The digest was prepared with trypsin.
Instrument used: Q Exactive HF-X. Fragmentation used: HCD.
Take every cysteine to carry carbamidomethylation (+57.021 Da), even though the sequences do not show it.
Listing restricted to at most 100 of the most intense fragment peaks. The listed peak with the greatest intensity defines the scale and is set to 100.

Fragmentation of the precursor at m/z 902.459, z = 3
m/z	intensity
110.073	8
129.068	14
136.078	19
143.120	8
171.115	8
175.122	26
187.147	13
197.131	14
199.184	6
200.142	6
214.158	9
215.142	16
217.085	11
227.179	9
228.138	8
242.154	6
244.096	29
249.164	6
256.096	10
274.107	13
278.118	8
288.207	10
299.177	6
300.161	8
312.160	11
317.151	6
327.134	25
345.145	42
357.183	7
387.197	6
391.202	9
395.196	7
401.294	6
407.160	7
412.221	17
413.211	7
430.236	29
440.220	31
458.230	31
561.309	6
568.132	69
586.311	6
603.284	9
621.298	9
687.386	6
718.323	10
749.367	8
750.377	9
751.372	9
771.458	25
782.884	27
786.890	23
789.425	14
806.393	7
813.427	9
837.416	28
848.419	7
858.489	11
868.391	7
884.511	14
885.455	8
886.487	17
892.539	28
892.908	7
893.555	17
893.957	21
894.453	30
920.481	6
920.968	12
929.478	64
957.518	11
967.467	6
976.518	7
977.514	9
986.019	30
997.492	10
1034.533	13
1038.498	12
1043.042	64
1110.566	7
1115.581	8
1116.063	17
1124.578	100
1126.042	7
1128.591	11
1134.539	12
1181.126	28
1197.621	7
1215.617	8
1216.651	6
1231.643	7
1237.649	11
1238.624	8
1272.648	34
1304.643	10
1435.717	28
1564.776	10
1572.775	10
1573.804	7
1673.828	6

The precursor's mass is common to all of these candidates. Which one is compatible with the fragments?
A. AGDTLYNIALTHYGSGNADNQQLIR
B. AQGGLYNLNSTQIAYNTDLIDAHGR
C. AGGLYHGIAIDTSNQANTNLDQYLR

Candidate A. A count of matched b and y ions gives 26 for A, 2 for B and 4 for C.

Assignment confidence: 99%
Annotation: 110.073 (imm H) | 129.068 (b2) | 136.078 (imm Y) | 175.122 (y1) | 187.147 (internal TL-CO) | 197.131 (internal TL-H2O) | 199.184 (internal LI-CO) | 200.142 (internal NI-CO) | 214.158 (internal QL-CO) | 215.142 (internal TL) | 217.085 (internal DT) | 227.179 (internal LI) | 228.138 (internal NI) | 242.154 (internal QL) | 244.096 (b3) | 256.096 (internal GDT-H2O) | 274.107 (internal GDT) | 278.118 (internal YN) | 288.207 (y2) | 299.177 (internal NIA) | 317.151 (a4) | 327.134 (b4-H2O) | 345.145 (b4) | 391.202 (internal LYN) | 401.294 (y3) | 430.236 (a5) | 440.220 (b5-H2O) | 458.230 (b5) | 603.284 (b6-H2O) | 621.298 (b6) | 771.458 (y6) | 786.890 (y14 2+) | 837.416 (y15 2+) | 848.419 (b8) | 886.487 (y7) | 893.957 (y16 2+) | 894.453 (y16 2+ 13C) | 920.968 (y17-NH3 2+) | 929.478 (y17 2+) | 957.518 (y8) | 977.514 (y18-NH3 2+) | 986.019 (y18 2+) | 1034.533 (y19-NH3 2+) | 1043.042 (y19 2+) | 1115.581 (b11-H2O) | 1116.063 (y20-NH3 2+) | 1124.578 (y20 2+) | 1128.591 (y10) | 1181.126 (y21 2+) | 1197.621 (y11-H2O) | 1215.617 (y11) | 1231.643 (y22 2+) | 1272.648 (y12) | 1435.717 (y13) | 1572.775 (y14) | 1673.828 (y15)
Likely co-fragmented peptide: GLEEAGINDVMTQVGDR/2 at m/z 902.45, with 171.115 (b2) | 300.161 (b3) | 806.393 (y7) | 1134.539 (y10) | 1304.643 (y12)